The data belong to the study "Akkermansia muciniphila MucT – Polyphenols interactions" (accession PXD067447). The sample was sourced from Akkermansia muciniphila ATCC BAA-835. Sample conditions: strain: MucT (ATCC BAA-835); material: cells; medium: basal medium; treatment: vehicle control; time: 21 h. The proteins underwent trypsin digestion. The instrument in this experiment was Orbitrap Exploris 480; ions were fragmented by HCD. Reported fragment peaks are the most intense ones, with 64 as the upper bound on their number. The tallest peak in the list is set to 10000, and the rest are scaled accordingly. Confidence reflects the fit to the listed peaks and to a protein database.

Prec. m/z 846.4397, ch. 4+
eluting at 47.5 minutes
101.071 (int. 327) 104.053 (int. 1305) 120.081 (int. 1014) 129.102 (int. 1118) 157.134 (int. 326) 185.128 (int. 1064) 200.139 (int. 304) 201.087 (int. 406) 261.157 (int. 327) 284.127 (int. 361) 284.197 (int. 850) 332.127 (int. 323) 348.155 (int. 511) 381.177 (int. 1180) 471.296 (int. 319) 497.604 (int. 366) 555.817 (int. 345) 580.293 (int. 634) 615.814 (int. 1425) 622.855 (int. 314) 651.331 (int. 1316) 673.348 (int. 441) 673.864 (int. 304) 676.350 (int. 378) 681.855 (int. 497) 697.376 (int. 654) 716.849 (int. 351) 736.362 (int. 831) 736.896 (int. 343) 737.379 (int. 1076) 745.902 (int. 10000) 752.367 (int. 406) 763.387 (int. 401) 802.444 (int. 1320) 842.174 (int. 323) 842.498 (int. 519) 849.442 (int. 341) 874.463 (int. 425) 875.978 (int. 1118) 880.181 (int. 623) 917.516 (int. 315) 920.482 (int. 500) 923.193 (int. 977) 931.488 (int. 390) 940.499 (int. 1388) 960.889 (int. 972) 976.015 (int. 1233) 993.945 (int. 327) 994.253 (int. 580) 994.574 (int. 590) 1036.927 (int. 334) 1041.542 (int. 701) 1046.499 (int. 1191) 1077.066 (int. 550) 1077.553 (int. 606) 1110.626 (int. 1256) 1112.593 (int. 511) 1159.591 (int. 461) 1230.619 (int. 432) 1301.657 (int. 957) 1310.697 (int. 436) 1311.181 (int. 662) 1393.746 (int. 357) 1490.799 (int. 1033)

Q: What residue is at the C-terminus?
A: Lysine, written K.

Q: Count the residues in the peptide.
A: Peptide length = 32 residues.

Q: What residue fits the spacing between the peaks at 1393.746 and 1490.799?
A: The residue matching the gap of 97.053 is proline (P), residue mass 97.053.

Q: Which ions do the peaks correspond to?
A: 745.90: y13²⁺; 940.50: y16²⁺; 802.44: y14²⁺; 104.05: imm(M); 1110.63: y9; 976.02: y17²⁺; 1046.50: b11; 381.18: int. PPAD; 129.10: y1-H2O; 875.98: y15²⁺; 185.13: b2; 1490.80: y13; 120.08: imm(F); 1301.66: b14; 284.20: b3; 1041.54: y18²⁺; 697.38: y12²⁺; 1077.07: y19²⁺; 348.16: int. AEF; 1159.59: b12; 1230.62: b13; 201.09: int. AE; 763.39: b8; 676.35: b7; 497.60: y13³⁺; 1393.75: y12; 555.82: y9²⁺; 736.90: y13-H2O²⁺; 261.16: y2; 157.13: a2; 332.13: int. MAE; 842.17: p-NH3⁴⁺; 471.30: y4

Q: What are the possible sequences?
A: LAVMGGFSPADLAAMAEFIPPADPKREEPINK (confident)

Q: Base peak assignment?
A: That's y13²⁺ at m/z 745.902, in other words the last 13 residues (PPADPKREEPINK), charge 2+.